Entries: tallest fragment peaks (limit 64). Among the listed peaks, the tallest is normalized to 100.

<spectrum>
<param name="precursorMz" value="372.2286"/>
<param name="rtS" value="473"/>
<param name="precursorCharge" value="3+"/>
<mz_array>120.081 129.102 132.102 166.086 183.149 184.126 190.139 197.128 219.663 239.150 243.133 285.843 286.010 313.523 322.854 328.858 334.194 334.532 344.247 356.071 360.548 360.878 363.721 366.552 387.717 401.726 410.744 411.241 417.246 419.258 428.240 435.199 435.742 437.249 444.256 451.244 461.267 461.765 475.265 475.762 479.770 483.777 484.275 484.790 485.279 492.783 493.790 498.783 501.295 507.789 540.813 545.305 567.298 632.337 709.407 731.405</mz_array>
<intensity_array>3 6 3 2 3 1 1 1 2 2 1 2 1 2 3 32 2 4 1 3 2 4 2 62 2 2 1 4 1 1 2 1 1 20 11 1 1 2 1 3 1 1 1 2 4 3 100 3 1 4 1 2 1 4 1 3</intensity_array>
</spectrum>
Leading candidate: KVRVSQREL (0.99)
Theoretical neutral mass: 1113.6618 Da
Precursor error: +1.9 ppm
Cleavages seen: 7 of 8
From protein: Apoptosis regulatory protein Siva (SIVA1, O15304)
Location: 17-25
Stretches of unproven order: R7-E8
Fragment ions:
132.102 y1
417.246 y3
545.305 y4
632.337 y5
731.405 y6
444.256 y7^2
493.790 y8^2
243.133 y2-H2O
435.742 y7-NH3^2
484.790 y8-H2O^2
485.279 y8-NH3^2
184.126 b3-NH3^2
419.258 b7-NH3^2
483.777 b8-NH3^2
366.552 parent-NH3^3
484.275 b8-NH3^2 iso1

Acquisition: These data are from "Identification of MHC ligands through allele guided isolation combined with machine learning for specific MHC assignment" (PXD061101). Derived from Homo sapiens. Prep note: protease digestion skipped. MS2 spectra: HCD, acquired on Q Exactive.